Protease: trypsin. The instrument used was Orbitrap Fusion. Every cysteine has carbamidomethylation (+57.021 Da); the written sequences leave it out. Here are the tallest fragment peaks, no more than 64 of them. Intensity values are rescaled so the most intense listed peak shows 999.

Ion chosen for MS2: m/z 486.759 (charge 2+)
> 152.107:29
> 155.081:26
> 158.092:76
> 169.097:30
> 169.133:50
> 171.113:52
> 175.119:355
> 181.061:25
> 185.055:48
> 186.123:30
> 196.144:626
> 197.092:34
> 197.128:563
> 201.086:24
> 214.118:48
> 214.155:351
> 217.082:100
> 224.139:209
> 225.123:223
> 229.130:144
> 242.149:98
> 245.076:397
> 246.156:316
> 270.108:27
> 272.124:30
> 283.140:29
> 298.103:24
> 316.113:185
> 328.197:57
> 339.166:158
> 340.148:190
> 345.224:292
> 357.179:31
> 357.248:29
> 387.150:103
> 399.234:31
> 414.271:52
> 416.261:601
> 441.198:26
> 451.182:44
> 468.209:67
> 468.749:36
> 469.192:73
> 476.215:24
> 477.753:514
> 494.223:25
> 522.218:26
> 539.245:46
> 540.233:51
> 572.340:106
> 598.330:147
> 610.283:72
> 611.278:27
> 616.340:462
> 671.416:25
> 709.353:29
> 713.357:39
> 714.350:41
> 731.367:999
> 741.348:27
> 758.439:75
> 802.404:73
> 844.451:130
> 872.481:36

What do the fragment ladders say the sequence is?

The precursor, m/z 486.759 with charge state 2+, has neutral mass 971.503 Da.

y series from the C-terminal end, starting value H2O + H+ (19.018):
y1 175.119: +156.101 = R
y2 246.156: +71.037 = A
y3 345.224: +99.068 = V
y4 416.261: +71.037 = A
y6 616.340: +200.079 = possibly A + E
y7 731.367: +115.027 = D
y8 844.451: +113.084 = L/I
MH+ minus the last y ion: 128.06 = Q

b series, reading in from the N-terminus, initial value a proton (1.007):
b2 242.149: +241.142 = possibly L/I + Q
b3 357.179: +115.030 = D

From these steps alone: QLD(200.079 Da)AVAR. Mass does not tell L from I, so L stands for either.

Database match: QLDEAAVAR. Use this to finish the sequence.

Gap 200.079 -> EA (200.080)
Its calculated mass is 971.504 Da, and the precursor gives 971.503.

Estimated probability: 0.99
Fragment matches: 175.119 -> y1, 246.156 -> y2, 345.224 -> y3, 416.261 -> y4, 616.340 -> y6, 731.367 -> y7, 844.451 -> y8, 242.149 -> b2, 357.179 -> b3, 158.092 -> y1-NH3, 229.130 -> y2-NH3, 328.197 -> y3-NH3, 399.234 -> y4-NH3, 598.330 -> y6-H2O, 713.357 -> y7-H2O, 224.139 -> b2-H2O, 225.123 -> b2-NH3, 339.166 -> b3-H2O, 340.148 -> b3-NH3, 468.209 -> b4-H2O, 469.192 -> b4-NH3, 539.245 -> b5-H2O, 540.233 -> b5-NH3, 610.283 -> b6-H2O, 709.353 -> b7-H2O, 214.155 -> a2, 477.753 -> parent-H2O++, 171.113 -> int. AV, 201.086 -> int. EA, 217.082 -> int. DE-CO, 245.076 -> int. DE, 272.124 -> int. EAA, 298.103 -> int. DEA-H2O, 316.113 -> int. DEA, 387.150 -> int. DEAA
Probably co-isolated: VNSVSAGPIK [z=2] - 214.118 -> b2, 357.248 -> y3, 414.271 -> y4, 572.340 -> y6, 758.439 -> y8, 872.481 -> y9